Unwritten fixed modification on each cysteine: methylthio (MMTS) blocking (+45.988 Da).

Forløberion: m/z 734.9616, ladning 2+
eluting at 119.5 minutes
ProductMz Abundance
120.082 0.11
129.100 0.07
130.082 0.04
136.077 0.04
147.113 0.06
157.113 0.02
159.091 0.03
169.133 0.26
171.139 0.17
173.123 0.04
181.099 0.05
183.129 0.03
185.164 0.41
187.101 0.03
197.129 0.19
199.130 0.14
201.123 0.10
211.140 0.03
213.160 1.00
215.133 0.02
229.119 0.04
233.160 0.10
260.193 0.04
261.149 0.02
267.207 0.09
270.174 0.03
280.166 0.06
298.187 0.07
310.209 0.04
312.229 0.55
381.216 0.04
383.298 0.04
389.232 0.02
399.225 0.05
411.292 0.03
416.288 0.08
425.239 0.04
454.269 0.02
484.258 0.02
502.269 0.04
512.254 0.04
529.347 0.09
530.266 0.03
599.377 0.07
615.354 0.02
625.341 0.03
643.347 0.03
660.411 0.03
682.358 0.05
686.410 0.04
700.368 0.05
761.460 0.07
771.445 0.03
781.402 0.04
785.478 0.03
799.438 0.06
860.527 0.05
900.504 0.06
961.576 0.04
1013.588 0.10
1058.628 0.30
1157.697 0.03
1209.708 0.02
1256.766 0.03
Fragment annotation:
147.113,y1 +K
416.288,y4 +GVI
660.411,y6 +ML
761.460,y7 +T
860.527,y8 +V
961.576,y9 +T
1058.628,y10 +P
1157.697,y11 +V
1256.766,y12 +V
213.160,b2 +LV
312.229,b3 +V
411.292,b4 +V
185.164,a2
169.133,int(VP-CO)
197.129,int(VP)
201.123,int(TV)
399.225,int(PTVT)
530.266,int(PTVTM)
643.347,int(PTVTML)
Candidate: LVVVPTVTMLGVIK, 0.99
Modified residues: none
Elemental formula: C69H125N15O17S
Calculated monoisotopic mass: 1467.9099 Da
Precursor error: -0.8 ppm
Share of listed intensity explained: 60%
Bonds covered: 9 of 13
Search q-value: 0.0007
Order taken from the database: L1-V2, M9-L10, G11-I13

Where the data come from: The analysed material came from Solanum tuberosum. Experimental condition: material: tuber tissue. Enzymatic digestion was performed using trypsin. The data come from Q Exactive.